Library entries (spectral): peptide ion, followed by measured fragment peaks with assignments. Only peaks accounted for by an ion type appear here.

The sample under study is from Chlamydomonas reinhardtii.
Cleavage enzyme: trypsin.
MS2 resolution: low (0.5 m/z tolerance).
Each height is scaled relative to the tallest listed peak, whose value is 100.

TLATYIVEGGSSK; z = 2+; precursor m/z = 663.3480
* 215.2 / 15 b2
* 387.2 / 18 b4
* 435.2 / 40 y5
* 532.3 / 35 b5-H2O
* 550.5 / 39 b5
* 564.4 / 40 y6
* 654.4 / 100 precursor-H2O²⁺
* 776.6 / 76 y8
* 777.5 / 34 y8 M+1
* 891.5 / 21 b8
* 939.6 / 47 y9
* 940.5 / 16 y9 M+1
* 1040.6 / 39 y10
* 1041.6 / 14 y10 M+1
* 1111.6 / 73 y11
* 1112.6 / 28 y11 M+1
Probability: 99%

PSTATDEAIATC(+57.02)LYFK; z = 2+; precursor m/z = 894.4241
* 573.3 / 30 b6
* 730.4 / 50 y5
* 755.4 / 34 b8-H2O
* 773.5 / 58 b8
* 831.5 / 78 y6
* 868.5 / 50 b9-H2O
* 902.6 / 100 y7
* 903.6 / 45 y7 M+1
* 1015.6 / 91 y8
* 1086.7 / 75 y9
* 1087.6 / 37 y9 M+1
* 1215.7 / 52 y10
* 1330.7 / 40 y11
* 1431.7 / 39 y12
Probability: 99%